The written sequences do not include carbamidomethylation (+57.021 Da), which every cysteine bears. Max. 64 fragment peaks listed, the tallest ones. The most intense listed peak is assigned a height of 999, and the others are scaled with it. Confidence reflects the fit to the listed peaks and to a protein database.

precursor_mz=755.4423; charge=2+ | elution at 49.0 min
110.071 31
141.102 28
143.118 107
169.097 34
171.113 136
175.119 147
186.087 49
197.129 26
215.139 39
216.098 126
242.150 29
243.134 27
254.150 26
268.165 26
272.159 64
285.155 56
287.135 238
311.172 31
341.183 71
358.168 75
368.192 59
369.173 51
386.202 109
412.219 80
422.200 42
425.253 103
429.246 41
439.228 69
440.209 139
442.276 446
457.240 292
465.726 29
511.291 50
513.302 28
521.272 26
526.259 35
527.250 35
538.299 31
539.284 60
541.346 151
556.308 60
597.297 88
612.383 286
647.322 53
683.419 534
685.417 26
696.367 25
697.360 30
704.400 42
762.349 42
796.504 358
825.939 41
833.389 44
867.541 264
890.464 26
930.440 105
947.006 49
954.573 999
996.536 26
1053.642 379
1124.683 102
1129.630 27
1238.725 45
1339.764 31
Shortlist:
- AVTNAVSAIAAVPAVR: very strong
Calculated monoisotopic mass: 1508.8675 Da | Error: +1.7 ppm | Explained intensity: 81% | Protein's organism: Frankia alni | Order not shown by the fragments: A1-V2, P13-V15
Matched peaks: 954.573 y10; 683.419 y7; 442.276 y4; 1053.642 y11; 796.504 y8; 457.240 b5; 612.383 y6; 867.541 y9; 287.135 TNA internal; 541.346 y5; 175.119 y1; 171.113 b2; 216.098 TN internal; 386.202 b4; 143.118 a2; 425.253 y4-NH3; 1124.683 y12; 439.228 b5-H2O; 272.159 b3; 539.284 b6-NH3; 556.308 b6; 368.192 b4-H2O; 285.155 NAV internal; 369.173 b4-NH3; 186.087 NA internal; 1238.725 y13; 429.246 a5; 169.097 PA internal; 538.299 b6-H2O; 1339.764 y14; 242.150 AAV internal; 141.102 PA-CO internal; 268.165 AVP internal; 254.150 b3-H2O; 197.129 VP internal; 696.367 b8-H2O

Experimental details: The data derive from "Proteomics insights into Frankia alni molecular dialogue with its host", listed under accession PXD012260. The analysed material came from Frankia alni ACN14a. Recorded for this sample: strain: ACN14a. The proteins had been digested by trypsin. Data were collected on Q Exactive.